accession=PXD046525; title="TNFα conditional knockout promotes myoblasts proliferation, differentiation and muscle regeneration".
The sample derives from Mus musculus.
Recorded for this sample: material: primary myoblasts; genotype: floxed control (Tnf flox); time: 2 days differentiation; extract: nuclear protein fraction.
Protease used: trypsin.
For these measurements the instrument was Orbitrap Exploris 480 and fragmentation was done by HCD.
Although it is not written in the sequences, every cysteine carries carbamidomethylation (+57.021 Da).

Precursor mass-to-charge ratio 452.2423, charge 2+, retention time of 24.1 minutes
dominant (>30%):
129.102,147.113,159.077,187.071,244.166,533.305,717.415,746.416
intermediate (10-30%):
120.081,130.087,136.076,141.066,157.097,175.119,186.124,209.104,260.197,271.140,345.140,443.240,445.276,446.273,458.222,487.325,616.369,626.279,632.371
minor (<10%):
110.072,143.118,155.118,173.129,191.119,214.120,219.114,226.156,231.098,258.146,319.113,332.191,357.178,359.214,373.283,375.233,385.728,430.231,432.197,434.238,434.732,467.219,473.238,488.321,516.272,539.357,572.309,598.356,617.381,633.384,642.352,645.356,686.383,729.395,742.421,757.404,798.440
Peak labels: 129.102 = y1-H2O, 130.087 = y1-NH3, 147.113 = y1, 159.077 = a2, 187.071 = b2, 231.098 = internal TE, 244.166 = y4++, 260.197 = y2, 345.140 = internal TEN, 357.178 = internal ENL, 359.214 = y6++, 373.283 = y3, 385.728 = y7-H2O++, 443.240 = precursor-H2O++, 458.222 = internal TENL, 487.325 = y4, 598.356 = y5-H2O, 616.369 = y5, 626.279 = b6-H2O, 717.415 = y6
Rank 1: DATENLIK (secure)
Theoretical neutral mass: 902.4709 Da
Precursor mass error: -1.0 ppm
Intensity explained: 53%
Backbone bonds with an ion: 6 of 7
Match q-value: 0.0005
Species: Mus musculus
Precursor neutral mass: 902.470 Da
Order not shown by the fragments: D1-A2
Probably co-isolated: GVNVSALSR (2+), giving 157.097 = b2, 175.119 = y1, 271.140 = b3, 375.233 = y3, 446.273 = y4, 533.305 = y5, 632.371 = y6, 746.416 = y7